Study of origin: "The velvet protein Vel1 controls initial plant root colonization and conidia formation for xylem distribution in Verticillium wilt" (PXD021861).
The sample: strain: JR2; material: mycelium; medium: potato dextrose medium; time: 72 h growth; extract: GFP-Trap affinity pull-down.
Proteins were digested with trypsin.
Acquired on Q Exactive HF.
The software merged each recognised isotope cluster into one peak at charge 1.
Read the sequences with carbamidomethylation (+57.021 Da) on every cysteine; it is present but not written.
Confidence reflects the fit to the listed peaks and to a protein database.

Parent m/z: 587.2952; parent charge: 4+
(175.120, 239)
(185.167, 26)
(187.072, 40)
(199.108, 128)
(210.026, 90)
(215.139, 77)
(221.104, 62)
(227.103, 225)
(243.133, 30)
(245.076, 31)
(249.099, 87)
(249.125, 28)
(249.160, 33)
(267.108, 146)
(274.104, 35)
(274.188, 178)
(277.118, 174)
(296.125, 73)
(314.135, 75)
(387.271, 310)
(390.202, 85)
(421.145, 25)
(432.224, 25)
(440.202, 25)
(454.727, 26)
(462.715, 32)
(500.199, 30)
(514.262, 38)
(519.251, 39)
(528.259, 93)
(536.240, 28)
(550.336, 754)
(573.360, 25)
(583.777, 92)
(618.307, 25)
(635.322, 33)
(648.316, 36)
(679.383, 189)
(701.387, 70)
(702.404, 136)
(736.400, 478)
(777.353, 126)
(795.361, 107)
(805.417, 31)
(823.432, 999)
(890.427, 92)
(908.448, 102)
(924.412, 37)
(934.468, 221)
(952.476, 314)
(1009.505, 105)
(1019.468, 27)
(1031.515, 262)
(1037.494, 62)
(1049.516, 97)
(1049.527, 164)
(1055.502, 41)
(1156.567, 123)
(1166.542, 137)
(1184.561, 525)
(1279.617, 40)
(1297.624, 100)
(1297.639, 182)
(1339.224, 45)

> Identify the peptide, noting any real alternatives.
EHGDKVEIFEIPESGEYIVR - 99%

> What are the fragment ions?
175.120,y1
274.188,y2
387.271,y3
550.336,y4
679.383,y5
736.400,y6
823.432,y7
952.476,y8
1049.527,y9
267.108,b2
795.361,b7
908.448,b8
454.727,b8^2
528.259,b9^2
1184.561,b10
1297.639,b11
805.417,y7-H2O
934.468,y8-H2O
1031.515,y9-H2O
249.099,b2-H2O
421.145,b4-H2O
648.316,b6-H2O
777.353,b7-H2O
519.251,b9-H2O^2
1166.542,b10-H2O
583.777,b10-H2O^2
1156.567,a10
187.072,int. GE
199.108,int. PE-CO
215.139,int. EI-CO
227.103,int. PE
243.133,int. EI
249.125,int. FE-CO
274.104,int. ESG
277.118,int. FE
296.125,int. PES-H2O
314.135,int. PES
390.202,int. EIF
500.199,int. PESGE